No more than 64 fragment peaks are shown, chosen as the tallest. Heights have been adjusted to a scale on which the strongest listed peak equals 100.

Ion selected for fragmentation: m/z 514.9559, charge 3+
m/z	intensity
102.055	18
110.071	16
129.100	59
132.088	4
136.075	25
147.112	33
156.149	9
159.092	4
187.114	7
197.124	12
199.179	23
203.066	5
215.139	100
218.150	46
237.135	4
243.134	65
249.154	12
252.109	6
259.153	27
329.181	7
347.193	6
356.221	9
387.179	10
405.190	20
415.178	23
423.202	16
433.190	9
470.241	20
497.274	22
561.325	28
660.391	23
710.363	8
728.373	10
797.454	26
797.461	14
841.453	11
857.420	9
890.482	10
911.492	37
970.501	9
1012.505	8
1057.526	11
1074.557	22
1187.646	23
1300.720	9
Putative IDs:
- IEILYNHVTLEAK - near certain, 99%
Modifications: none
Formula: C71H115N17O21
Calculated mass: 1541.8453 Da
Precursor mass error: +0.3 ppm
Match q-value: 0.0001
Neutral mass: 1541.846 Da
Order not shown by the fragments: I1-E2, T9-L10
Identified fragments:
102.055	18	imm E
110.071	16	imm H
129.100	59	?
132.088	4	?
136.075	25	imm Y
147.112	33	y1
156.149	9	?
159.092	4	?
187.114	7	?
197.124	12	?
199.179	23	?
203.066	5	?
215.139	100	a2
218.150	46	y2
237.135	4	int(HV)
243.134	65	b2
249.154	12	?
252.109	6	int(NH)
259.153	27	?
329.181	7	y3-H2O
347.193	6	y3
356.221	9	b3
387.179	10	?
405.190	20	?
415.178	23	?
423.202	16	?
433.190	9	?
470.241	20	?
497.274	22	?
561.325	28	y5
660.391	23	y6
710.363	8	?
728.373	10	?
797.454	26	y7
797.461	14	?
841.453	11	?
857.420	9	?
890.482	10	?
911.492	37	y8
970.501	9	?
1012.505	8	?
1057.526	11	y9-NH3
1074.557	22	y9
1187.646	23	y10
1300.720	9	y11

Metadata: Digestion of the proteins employed trypsin.